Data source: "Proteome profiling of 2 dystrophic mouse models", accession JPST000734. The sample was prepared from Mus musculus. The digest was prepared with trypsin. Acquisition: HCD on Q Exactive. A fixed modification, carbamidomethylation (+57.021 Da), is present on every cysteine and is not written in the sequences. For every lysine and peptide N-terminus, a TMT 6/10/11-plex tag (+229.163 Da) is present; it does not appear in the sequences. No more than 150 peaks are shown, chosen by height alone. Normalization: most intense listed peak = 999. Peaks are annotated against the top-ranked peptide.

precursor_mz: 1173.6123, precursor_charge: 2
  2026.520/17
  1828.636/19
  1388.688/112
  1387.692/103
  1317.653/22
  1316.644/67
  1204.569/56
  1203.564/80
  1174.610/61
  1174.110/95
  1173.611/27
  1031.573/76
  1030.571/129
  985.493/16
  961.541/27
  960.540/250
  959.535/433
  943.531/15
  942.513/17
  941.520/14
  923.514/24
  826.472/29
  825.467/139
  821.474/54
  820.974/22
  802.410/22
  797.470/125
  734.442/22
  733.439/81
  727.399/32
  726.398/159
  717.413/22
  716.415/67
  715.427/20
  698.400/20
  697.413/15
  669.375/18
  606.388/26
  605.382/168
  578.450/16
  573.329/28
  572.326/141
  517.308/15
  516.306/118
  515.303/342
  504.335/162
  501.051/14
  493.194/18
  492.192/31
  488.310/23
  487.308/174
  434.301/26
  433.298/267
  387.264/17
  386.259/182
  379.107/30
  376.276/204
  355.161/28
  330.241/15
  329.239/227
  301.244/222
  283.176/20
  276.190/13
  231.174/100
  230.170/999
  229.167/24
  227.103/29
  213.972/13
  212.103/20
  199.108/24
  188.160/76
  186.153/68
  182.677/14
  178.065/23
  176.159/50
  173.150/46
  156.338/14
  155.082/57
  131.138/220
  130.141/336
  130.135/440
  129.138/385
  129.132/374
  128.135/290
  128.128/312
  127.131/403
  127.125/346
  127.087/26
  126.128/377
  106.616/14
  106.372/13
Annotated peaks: y1 376.276 | y2 433.298 | y3 504.335 | y4 605.382 | y5 733.439 | y7 959.535 | y8 1030.571 | b1 329.239 | b2 386.259 | b3 515.303 | b4 572.326 | b5 669.375 | b6 726.398 | b7 825.467 | b8 985.493 | b9 1203.564 | b10 1316.644 | b11 1387.692 | y5-H2O 715.427 | y5-NH3 716.415 | y7-H2O 941.520 | y7-NH3 942.513 | y12-NH3^2 802.410 | a1 301.244 | a3 487.308 | a6 698.400 | a7 797.470 | precursor^2 1173.611 | internal GP-CO 127.087 | internal GP 155.082 | internal PE-CO 199.108 | internal GPG 212.103 | internal PE 227.103 | internal PEQ 355.161 | internal CW(+31.99) 379.107 | internal CW(+31.99)L 492.192 | whole tag 230.170 | tag reporter 126.128 | tag reporter 127.125 | tag reporter 127.131 | tag reporter 128.128 | tag reporter 128.135 | tag reporter 129.132 | tag reporter 129.138 | tag reporter 130.135 | tag reporter 130.141 | tag reporter 131.138 | whole tag 13C 231.174 | b1 13C 330.241 | b2 13C 387.264 | y2 13C 434.301 | a3 13C 488.310 | internal CW(+31.99)L 13C 493.194 | b3 13C 516.306 | b3 13C2 517.308 | b4 13C 573.329 | y4 13C 606.388 | y5-NH3 13C 717.413 | b6 13C 727.399 | y5 13C 734.442 | b7 13C 826.472 | y7 13C 960.540 | y7 13C2 961.541 | y8 13C 1031.573 | b9 13C 1204.569 | b10 13C 1317.653 | b11 13C 1388.688
Candidate sequences:
- VGEGPGVCW(+31.99)LAPEQTAGK [probable, 90%]
Modifications: dioxidation on W9
Calculated mass: 2345.2091 Da
Intensity explained: 93%
Backbone bonds with an ion: 16 of 17
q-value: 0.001
Measured neutral mass: 2345.210 Da
Order not fixed by the main ion series: P12-E13